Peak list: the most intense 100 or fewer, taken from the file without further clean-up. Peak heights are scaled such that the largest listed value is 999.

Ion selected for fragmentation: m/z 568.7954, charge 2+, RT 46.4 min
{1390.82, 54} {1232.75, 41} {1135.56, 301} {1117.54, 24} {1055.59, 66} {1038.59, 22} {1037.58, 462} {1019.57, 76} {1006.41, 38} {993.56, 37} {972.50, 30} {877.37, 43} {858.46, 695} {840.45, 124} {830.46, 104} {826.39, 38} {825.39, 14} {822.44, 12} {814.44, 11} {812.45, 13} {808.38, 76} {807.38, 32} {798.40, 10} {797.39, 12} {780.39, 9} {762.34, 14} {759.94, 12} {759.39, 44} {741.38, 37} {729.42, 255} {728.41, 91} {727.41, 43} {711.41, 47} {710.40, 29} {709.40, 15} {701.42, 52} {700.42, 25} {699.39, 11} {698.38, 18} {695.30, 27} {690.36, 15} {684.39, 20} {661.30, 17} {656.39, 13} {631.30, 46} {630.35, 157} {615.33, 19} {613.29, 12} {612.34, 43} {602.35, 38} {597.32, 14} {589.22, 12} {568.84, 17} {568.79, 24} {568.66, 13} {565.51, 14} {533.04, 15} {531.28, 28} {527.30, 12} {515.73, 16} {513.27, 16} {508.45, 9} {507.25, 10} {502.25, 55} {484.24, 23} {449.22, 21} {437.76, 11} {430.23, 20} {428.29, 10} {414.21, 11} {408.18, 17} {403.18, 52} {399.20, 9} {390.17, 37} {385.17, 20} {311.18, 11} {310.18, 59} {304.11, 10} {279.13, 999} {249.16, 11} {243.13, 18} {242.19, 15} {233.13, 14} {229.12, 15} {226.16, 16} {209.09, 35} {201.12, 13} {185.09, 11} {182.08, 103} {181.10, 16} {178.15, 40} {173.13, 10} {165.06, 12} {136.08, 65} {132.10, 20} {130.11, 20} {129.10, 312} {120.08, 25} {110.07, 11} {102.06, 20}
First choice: KVSDTVVEPY
Estimated confidence: almost certain
Competing matches: none
Mods: none; Error: +0.1 ppm; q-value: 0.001; Stretches of unproven order: K1-D4
What each peak is: Imm-E (102.06), Imm-Y (136.08), int(TV-CO) (173.13), y1 (182.08), int(TV) (201.12), int(VE) (229.12), y2 (279.13), int(SDT) (304.11), y3-H2O (390.17), int(VSDT) (403.18), y3 (408.18), b4 (430.23), y4 (507.25), b5-H2O (513.27), b5 (531.28), a6 (602.35), b6-H2O (612.34), b6 (630.35), a7 (701.42), b7-H2O (711.41), b7 (729.42), a8 (830.46), b8-H2O (840.45), b8 (858.46)

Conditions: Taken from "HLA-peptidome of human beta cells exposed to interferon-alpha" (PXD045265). This one is from Homo sapiens. Immunopeptidomics of the human ECN90 beta-cell line, resting or exposed to interferon-alpha, to see how the cytokine changes the HLA class I peptide repertoire. Only interferon-alpha-treated runs are present in this subset, with biological replicates split into odd and even HPLC fractions. The sample: strain: ECN90 beta-cell line; material: pancreatic beta cells; treatment: interferon-alpha; fraction: odd HPLC fractions pool. Note that the peptides were measured with no protease digestion. MS instrument: Q Exactive HF.